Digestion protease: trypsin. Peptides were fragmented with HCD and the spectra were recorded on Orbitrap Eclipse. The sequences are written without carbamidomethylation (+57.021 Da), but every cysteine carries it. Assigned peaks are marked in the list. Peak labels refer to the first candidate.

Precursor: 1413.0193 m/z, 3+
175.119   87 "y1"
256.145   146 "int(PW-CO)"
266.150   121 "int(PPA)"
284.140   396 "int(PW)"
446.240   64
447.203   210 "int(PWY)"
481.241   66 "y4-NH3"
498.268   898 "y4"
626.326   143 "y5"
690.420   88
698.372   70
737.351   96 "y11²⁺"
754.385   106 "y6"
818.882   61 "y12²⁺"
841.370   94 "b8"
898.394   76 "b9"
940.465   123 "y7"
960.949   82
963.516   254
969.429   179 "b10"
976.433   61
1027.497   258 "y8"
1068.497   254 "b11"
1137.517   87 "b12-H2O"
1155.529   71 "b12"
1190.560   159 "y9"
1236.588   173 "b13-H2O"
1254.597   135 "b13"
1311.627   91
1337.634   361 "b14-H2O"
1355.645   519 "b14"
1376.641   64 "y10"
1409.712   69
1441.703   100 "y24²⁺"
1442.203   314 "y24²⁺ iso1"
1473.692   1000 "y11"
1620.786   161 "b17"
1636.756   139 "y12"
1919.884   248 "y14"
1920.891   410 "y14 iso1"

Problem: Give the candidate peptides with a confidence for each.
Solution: DTDLSTAHGAVSVTPPAPTLLSGEPWYPWYSWQQPPER
Conf.: very strong, 99%